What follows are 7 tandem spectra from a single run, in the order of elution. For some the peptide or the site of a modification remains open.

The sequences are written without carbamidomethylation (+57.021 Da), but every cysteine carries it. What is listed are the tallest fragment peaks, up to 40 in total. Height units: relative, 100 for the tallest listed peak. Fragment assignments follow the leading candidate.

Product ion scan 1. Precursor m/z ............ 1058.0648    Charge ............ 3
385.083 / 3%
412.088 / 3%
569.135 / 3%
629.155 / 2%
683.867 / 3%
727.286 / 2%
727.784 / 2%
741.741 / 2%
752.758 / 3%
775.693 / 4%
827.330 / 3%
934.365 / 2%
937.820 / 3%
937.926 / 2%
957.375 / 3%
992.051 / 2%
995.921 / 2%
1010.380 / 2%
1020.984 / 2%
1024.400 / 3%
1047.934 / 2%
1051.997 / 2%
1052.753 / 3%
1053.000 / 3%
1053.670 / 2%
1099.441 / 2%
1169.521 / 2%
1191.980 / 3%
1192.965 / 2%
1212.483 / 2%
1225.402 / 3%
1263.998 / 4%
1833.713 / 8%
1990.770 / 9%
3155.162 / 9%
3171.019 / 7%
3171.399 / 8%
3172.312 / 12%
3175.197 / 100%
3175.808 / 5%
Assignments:
1833.713: y20
1263.998: y28++
1191.980: y26++
1225.402: b13
1099.441: y23++
629.155: b6-NH3
Interpretation: SGGNSY(ph)GSGGASYNPGSHGGY(ph)GGGSGGGSSYQGK
ID confidence: very weak
Could also be: SGGNSY(ph)GSGGASYNPGSHGGYGGGSGGGSSY(ph)QGK - very weak
Same sequence; the site is what is uncertain.

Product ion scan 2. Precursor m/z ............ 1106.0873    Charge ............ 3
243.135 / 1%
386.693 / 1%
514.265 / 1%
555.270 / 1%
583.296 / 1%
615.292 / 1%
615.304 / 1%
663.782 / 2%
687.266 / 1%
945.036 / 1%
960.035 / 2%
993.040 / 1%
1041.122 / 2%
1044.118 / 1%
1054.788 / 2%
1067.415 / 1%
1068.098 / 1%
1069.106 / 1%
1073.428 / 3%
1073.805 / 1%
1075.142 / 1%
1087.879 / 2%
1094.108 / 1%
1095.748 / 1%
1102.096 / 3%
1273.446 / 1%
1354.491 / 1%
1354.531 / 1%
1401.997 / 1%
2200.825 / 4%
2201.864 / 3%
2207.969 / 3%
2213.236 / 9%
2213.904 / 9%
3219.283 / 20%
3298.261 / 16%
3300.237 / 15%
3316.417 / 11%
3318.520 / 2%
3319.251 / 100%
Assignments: none made
Interpretation: no reliable match

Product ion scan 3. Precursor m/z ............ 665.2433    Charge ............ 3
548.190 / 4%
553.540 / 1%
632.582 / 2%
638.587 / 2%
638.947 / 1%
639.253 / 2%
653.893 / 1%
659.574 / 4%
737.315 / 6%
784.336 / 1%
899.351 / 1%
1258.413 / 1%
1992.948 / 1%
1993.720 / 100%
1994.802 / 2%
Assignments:
1993.720: p
737.315: y4
548.190: y6++
659.574: p-NH3+++
632.582: p-H3PO4+++
553.540: y10+++
899.351: b7
784.336: b6
Interpretation: GYDRYEDY(ph)DYRY(ph)R
ID confidence: weak
Could also be: GYDRYEDY(ph)DY(ph)RYR - weak
Same sequence; the site is what is uncertain.
Source protein: Transformer-2 protein homolog alpha (TRA2A, Q13595)

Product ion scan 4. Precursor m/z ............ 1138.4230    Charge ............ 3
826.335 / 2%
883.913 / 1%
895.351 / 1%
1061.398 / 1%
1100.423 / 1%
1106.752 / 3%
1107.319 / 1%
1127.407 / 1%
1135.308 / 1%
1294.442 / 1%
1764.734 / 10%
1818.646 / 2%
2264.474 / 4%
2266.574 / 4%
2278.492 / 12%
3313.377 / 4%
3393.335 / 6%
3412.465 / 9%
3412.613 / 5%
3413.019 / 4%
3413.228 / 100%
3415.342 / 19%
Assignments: none made
Interpretation: unidentified

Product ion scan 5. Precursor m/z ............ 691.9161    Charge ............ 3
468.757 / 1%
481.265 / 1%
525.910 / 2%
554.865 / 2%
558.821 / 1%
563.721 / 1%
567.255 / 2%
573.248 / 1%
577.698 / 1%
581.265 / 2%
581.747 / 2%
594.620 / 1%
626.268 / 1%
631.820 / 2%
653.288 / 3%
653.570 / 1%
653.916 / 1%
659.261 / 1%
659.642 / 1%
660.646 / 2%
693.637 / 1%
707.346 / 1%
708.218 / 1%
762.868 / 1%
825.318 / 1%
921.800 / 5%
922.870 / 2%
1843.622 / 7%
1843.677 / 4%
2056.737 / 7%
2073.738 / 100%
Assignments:
2073.738: p
921.800: b13++
1843.677: y13
581.265: y5
659.261: p-H3PO4+++
626.268: y9++
Interpretation: DDSY(ph)FDRY(ph)RDSFDGR
ID confidence: moderate
Could also be: DDS(ph)YFDRY(ph)RDSFDGR - very weak
Same sequence; the site is what is uncertain.
Source protein: Nuclear receptor coactivator 5 (NCOA5, Q9HCD5)

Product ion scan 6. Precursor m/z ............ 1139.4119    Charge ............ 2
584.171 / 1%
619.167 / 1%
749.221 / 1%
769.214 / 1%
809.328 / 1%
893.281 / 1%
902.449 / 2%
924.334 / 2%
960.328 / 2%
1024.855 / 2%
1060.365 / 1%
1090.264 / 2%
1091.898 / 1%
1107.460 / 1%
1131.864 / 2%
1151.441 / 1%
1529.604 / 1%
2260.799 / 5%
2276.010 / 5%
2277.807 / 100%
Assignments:
2277.807: p
960.328: y14++
1024.855: y15++
1529.604: y12
893.281: b8
1060.365: y16++
1151.441: y8
749.221: b6
Interpretation: SAAEM(ox)Y(ph)GSSFDLDY(ph)DFQR
ID confidence: strong
Could also be: none
Molecular formula: C92H130N22O40P2S; Source protein: Isoform C1 of Heterogeneous nuclear ribonucleoproteins C1/C2 (HNRNPC, P07910-2); Order taken from the database: S1-A2, M5-Y6, G7-S8, S9-F10, D11-R18

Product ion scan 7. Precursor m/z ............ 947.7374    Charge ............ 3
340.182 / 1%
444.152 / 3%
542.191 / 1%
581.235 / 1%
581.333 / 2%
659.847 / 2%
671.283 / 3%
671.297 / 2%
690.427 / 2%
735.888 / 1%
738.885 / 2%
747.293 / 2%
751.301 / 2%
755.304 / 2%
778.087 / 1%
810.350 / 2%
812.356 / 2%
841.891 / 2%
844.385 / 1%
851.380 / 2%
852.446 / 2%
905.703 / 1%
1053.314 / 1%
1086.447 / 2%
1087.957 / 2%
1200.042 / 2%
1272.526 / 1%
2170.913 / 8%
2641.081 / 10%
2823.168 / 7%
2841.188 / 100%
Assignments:
2841.188: p
2641.081: y21
2170.913: y18
444.152: b3
671.283: b5
Interpretation: SIY(ph)NLNEDEELTHY(ph)GQSLADIEK
ID confidence: weak
Could also be: SIY(ph)NLNEDEELTHYGQS(ph)LADIEK - very weak
Same sequence; the site is what is uncertain.

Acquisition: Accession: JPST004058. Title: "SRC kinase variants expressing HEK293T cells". This one is from Homo sapiens. Sample details: strain: HEK293T; material: cell lysate; extract: TiO2 phosphopeptide enrichment. The protease used was trypsin.